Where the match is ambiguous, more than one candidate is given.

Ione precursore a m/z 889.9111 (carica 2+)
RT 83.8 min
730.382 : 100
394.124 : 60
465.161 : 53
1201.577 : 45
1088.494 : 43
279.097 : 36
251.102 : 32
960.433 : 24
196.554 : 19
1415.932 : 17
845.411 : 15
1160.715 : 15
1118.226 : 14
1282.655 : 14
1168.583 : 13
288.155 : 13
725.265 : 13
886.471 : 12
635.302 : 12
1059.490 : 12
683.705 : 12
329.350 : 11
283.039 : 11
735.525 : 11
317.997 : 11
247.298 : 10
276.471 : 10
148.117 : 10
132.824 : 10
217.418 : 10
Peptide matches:
1. DYDAILQDDPTNTAAR, probability 99%
Molecular formula: C74H115N21O30 | Calculated mass: 1777.8119 Da | Mass error: -2.4 ppm | Intensity explained: 61% | Backbone bonds with an ion: 8 of 15 | Organism: Sparus aurata | Neutral mass: 1777.808 Da | Order not fixed by the main ion series: D1-Y2, P10-R16
Annotated peaks:
730.382	y7
845.411	y8
960.433	y9
1088.494	y10
1201.577	y11
279.097	b2
394.124	b3
465.161	b4
251.102	a2

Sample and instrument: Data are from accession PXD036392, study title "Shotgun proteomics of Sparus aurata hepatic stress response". The analysed material came from Sparus aurata. Sample conditions: material: liver; trial: overcrowding; time: 54 days. Proteins were cut into peptides with trypsin. The data come from Q Exactive.